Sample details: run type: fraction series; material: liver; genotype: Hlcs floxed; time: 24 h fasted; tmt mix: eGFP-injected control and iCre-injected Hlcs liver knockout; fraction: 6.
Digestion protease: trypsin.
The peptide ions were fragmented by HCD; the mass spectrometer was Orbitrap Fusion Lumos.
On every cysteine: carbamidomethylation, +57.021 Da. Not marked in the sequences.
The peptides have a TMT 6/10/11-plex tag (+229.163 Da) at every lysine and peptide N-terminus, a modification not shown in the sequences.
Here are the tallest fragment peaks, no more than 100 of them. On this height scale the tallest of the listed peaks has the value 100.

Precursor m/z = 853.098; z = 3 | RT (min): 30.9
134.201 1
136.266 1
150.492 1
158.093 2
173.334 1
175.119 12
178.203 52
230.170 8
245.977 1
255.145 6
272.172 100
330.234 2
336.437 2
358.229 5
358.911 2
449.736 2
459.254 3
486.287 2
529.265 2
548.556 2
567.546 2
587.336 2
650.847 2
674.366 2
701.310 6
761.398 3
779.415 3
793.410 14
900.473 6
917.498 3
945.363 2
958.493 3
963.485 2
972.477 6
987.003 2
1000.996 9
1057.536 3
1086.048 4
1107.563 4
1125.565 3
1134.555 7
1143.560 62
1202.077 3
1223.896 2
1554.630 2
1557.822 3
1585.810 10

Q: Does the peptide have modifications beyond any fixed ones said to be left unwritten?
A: No, nothing to report.

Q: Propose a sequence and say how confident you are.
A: QQTSSRPQASVGEPSSSGLGDPR - 99%

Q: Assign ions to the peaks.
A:
158.093,y1-NH3
175.119,y1
230.170,tag ion
255.145,y2-NH3
272.172,y2
330.234,a1
358.229,b1
459.254,b6^2+
486.287,b2
529.265,internal PSSSGL
587.336,b3
650.847,b10^2+
674.366,b4
761.398,b5
793.410,b13^2+
900.473,b6-NH3
917.498,b6
963.485,b17-H2O^2+
972.477,y10
1000.996,b18^2+
1057.536,b19^2+
1086.048,b20^2+
1134.555,b21-H2O^2+
1143.560,b21^2+
1557.822,a13
1585.810,b13